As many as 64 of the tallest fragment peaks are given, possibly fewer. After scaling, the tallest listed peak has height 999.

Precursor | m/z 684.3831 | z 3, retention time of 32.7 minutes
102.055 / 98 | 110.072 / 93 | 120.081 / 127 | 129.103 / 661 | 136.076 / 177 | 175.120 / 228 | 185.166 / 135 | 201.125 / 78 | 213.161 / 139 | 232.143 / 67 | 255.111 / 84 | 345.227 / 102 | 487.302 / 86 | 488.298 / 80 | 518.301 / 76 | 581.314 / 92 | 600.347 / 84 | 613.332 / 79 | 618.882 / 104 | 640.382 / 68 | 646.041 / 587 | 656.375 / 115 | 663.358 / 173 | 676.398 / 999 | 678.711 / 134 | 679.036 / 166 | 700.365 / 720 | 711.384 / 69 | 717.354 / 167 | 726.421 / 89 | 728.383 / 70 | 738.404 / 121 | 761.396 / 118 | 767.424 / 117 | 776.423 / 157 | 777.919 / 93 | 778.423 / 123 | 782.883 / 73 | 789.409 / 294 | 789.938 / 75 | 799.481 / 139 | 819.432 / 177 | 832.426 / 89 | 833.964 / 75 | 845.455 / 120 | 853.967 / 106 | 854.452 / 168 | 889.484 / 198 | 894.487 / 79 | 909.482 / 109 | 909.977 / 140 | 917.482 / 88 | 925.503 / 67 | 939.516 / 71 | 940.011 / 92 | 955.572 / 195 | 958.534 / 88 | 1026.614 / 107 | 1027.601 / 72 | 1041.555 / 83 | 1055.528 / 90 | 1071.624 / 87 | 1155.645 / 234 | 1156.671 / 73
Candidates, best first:
- DRLIVEIAGRIDPEEAVR, highly likely, 90%
Molecular formula: C88H151N27O29; Intensity explained: 39%; Cleavages seen: 8 of 17; Source protein: Protein translocase subunit SecD (secD, A0A1M6H7R8); Precursor neutral mass: 2050.127 Da; Stretches of unproven order: R2-L3, I4-E6, I7-I11, P13-E15
Peak identities: y1 175.120, y3 345.227, y6 700.365, y12(2+) 663.358, y15(2+) 833.964, y17(3+) 646.041, b6 726.421, b11(2+) 618.882, b12(2+) 676.398, b15(2+) 853.967, b16(2+) 889.484, b2-17 255.111, b15-17(2+) 845.455, precursor-17(3+) 678.711, immonium E 102.055
Looks chimeric with: RPDGSYIKFDENAAVIIKDDKSPR [z=4] - y4 487.302, y6 717.354, y8 958.534, y9 1071.624

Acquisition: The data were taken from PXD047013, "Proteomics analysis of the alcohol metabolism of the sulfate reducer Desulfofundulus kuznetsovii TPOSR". Species of origin: Desulfofundulus sp. TPOSR. Conditions of this sample: strain: TPOSR (DSM 110707); genome: GCF_011393055.1; material: cells; treatment: lactate (20 mM) as electron donor; time: mid-exponential phase. The proteins had been digested by trypsin. Setup: Orbitrap Exploris 480, HCD.